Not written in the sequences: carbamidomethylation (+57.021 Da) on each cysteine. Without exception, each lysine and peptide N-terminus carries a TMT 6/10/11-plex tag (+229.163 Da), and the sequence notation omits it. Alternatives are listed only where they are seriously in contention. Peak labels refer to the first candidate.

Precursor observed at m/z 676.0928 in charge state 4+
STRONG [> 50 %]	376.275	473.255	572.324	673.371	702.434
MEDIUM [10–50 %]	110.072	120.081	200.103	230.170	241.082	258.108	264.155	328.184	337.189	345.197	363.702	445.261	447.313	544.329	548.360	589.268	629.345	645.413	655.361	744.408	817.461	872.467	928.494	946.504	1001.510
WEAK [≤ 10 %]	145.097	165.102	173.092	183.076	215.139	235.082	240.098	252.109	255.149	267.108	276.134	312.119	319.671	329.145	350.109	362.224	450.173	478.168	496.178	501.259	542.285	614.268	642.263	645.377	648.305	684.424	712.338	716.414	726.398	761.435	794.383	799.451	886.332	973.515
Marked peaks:
m/z 473.26: b2+
m/z 702.43: y5+
m/z 673.37: b4+
m/z 572.32: b3+
m/z 376.28: y1+
m/z 655.36: b4-H2O+
m/z 120.08: immonium F
m/z 447.31: y2+
m/z 744.41: b5+
m/z 1001.51: b7+
m/z 230.17: whole tag
m/z 110.07: immonium H
m/z 872.47: b6+
m/z 817.46: y6+
m/z 345.20: b1+
m/z 645.41: y4+
m/z 544.33: a3+
m/z 946.50: y7+
m/z 548.36: y3+
m/z 445.26: a2+
m/z 200.10: internal-AQ
m/z 258.11: internal-QE
m/z 928.49: y7-H2O+
m/z 276.13: internal-FQ
m/z 726.40: b5-H2O+
m/z 716.41: a5+
m/z 173.09: internal-TA
m/z 684.42: y5-H2O+
m/z 145.10: internal-TA-CO
m/z 240.10: internal-QE-H2O
m/z 252.11: internal-NH
m/z 496.18: internal-DNHE
m/z 267.11: internal-HE
m/z 542.29: y8++
m/z 645.38: a4+
m/z 794.38: y12++
m/z 973.52: a7+
m/z 329.15: internal-AQE
m/z 799.45: y6-H2O+
m/z 712.34: y11-NH3++
m/z 648.31: y10-NH3++
Peptide call: DQVTAQEIFQDNHEDGPTAK (confidence 99%)
Modifications: only the fixed ones; Elemental formula: C110[13C]8H183N29[15N]2O41; Precursor mass error: +0.9 ppm; Cleavages seen: 16 of 19; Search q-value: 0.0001; Source protein: X-ray repair cross-complementing protein 5 (XRCC5, P13010); Residues: 546-565; Observed mass: 2700.342 Da; Residues the ladder does not order: F9-N12

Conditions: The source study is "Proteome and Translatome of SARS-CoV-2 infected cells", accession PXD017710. The biological material was derived from Homo sapiens. Conditions of this sample: run type: fraction series; material: cells; fraction: 1. The proteins underwent trypsin digestion. Precursors were fragmented using HCD; instrument: Q Exactive HF.